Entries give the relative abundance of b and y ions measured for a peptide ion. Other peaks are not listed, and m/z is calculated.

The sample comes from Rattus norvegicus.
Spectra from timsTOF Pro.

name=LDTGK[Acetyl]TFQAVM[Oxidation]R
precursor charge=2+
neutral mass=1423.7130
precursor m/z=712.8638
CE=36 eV
n|mass/charge|I(rel)|ion
1|229.118|0.386|b(2)
2|322.154|1.000|y(2)
3|330.166|0.446|b(3)
4|387.187|0.094|b(4)
5|421.223|0.313|y(3)
6|492.260|0.502|y(4)
7|557.293|0.275|b(5)
8|620.318|0.227|y(5)
9|658.341|0.210|b(6)
10|767.387|0.640|y(6)
11|805.409|0.167|b(7)
12|868.435|0.833|y(7)
13|933.468|0.253|b(8)
14|1004.505|0.468|b(9)
15|1038.540|0.180|y(8)
16|1095.562|0.215|y(9)
17|1103.573|0.107|b(10)
18|1196.609|0.202|y(10)
19|1311.636|0.150|y(11)

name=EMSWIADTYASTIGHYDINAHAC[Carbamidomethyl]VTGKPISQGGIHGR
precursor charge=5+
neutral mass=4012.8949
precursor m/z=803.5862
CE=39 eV
n|mass/charge|I(rel)|ion
1|261.090|0.363|b(2)
2|348.122|0.422|b(3)
3|369.199|0.194|y(3)
4|406.212|0.090|y(8)²⁺
5|462.754|0.329|y(9)²⁺
6|511.281|0.474|y(10)²⁺
7|534.202|0.408|b(4)
8|539.305|0.218|y(5)
9|575.328|0.208|y(11)²⁺
10|596.326|0.665|y(6)
11|603.839|0.183|y(12)²⁺
12|647.286|0.391|b(5)
13|654.363|0.242|y(13)²⁺
14|703.897|0.467|y(14)²⁺
15|718.323|0.225|b(6)
16|724.385|0.516|y(7)
17|783.912|0.457|y(15)²⁺
18|811.417|0.557|y(8)
19|819.431|0.540|y(16)²⁺
20|833.350|0.221|b(7)
21|887.960|0.298|y(17)²⁺
22|923.479|0.142|y(18)²⁺
23|924.501|0.156|y(9)
24|980.500|0.138|y(19)²⁺
25|1021.554|1.000|y(10)
26|1037.042|0.201|y(20)²⁺
27|1094.556|0.360|y(21)²⁺
28|1120.502|0.214|b(20)²⁺
29|1149.649|0.076|y(11)
30|1176.087|0.332|y(22)²⁺
31|1206.670|0.439|y(12)
32|1244.617|0.045|y(23)²⁺
33|1273.127|0.197|y(24)²⁺
34|1307.718|0.080|y(13)
35|1329.670|0.277|y(25)²⁺
36|1380.193|0.100|y(26)²⁺
37|1406.786|0.073|y(14)
38|1423.709|0.277|y(27)²⁺
39|1566.817|0.235|y(15)
40|1637.854|0.031|y(16)

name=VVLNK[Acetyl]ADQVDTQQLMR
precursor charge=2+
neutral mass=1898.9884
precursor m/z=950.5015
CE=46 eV
n|mass/charge|I(rel)|ion
1|306.159|0.485|y(2)
2|419.243|0.752|y(3)
3|426.271|0.773|b(4)
4|547.302|0.680|y(4)
5|596.377|0.928|b(5)
6|667.414|0.948|b(6)
7|675.361|0.598|y(5)
8|776.408|0.670|y(6)
9|782.441|1.000|b(7)
10|891.435|0.969|y(7)
11|910.499|0.320|b(8)
12|990.504|0.825|y(8)
13|1009.568|0.361|b(9)
14|1118.562|0.433|y(9)
15|1124.595|0.320|b(10)
16|1225.642|0.247|b(11)
17|1233.589|0.587|y(10)
18|1304.626|0.701|y(11)
19|1353.701|0.443|b(12)
20|1481.759|0.103|b(13)
21|1588.775|0.392|y(13)

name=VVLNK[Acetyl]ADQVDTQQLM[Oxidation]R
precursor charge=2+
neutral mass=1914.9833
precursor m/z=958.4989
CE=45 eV
n|mass/charge|I(rel)|ion
1|312.228|0.296|b(3)
2|322.154|0.416|y(2)
3|426.271|0.344|b(4)
4|435.238|0.608|y(3)
5|563.297|0.864|y(4)
6|596.377|0.960|b(5)
7|667.414|0.440|b(6)
8|691.356|0.752|y(5)
9|782.441|0.856|b(7)
10|792.403|0.328|y(6)
11|907.430|1.000|y(7)
12|910.499|0.424|b(8)
13|1006.499|0.360|y(8)
14|1009.568|0.392|b(9)
15|1124.595|0.464|b(10)
16|1134.557|0.184|y(9)
17|1225.642|0.520|b(11)
18|1249.584|0.440|y(10)
19|1320.621|0.232|y(11)
20|1481.759|0.288|b(13)
21|1490.727|0.160|y(12)

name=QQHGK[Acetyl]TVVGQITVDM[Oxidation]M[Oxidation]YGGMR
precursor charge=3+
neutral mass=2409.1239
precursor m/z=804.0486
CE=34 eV
n|mass/charge|I(rel)|ion
1|363.181|0.659|y(3)
2|411.217|0.425|b(7)²⁺
3|420.202|0.575|y(4)
4|460.751|0.551|b(8)²⁺
5|489.262|0.593|b(9)²⁺
6|496.685|0.521|y(8)²⁺
7|546.220|0.251|y(9)²⁺
8|553.291|0.922|b(10)²⁺
9|583.266|0.317|y(5)
10|596.743|0.856|y(10)²⁺
11|609.833|1.000|b(11)²⁺
12|621.310|0.347|b(5)
13|653.285|0.413|y(11)²⁺
14|660.357|0.659|b(12)²⁺
15|709.891|0.317|b(13)²⁺
16|717.315|0.383|y(12)²⁺
17|722.358|0.054|b(6)
18|730.301|0.311|y(6)
19|745.825|0.809|y(13)²⁺
20|767.405|0.461|b(14)²⁺
21|795.360|0.527|y(14)²⁺
22|821.426|0.377|b(7)
23|840.922|0.551|b(15)²⁺
24|877.336|0.347|y(7)
25|914.440|0.443|b(16)²⁺
26|920.495|0.341|b(8)
27|977.516|0.263|b(9)
28|992.363|0.371|y(8)
29|995.972|0.275|b(17)²⁺
30|1024.482|0.281|b(18)²⁺
31|1052.993|0.479|b(19)²⁺
32|1091.432|0.347|y(9)
33|1105.575|0.341|b(10)
34|1118.513|0.485|b(20)²⁺
35|1192.479|0.503|y(10)
36|1218.659|0.258|b(11)
37|1305.564|0.108|y(11)
38|1319.707|0.180|b(12)
39|1433.622|0.054|y(12)
40|1490.644|0.174|y(13)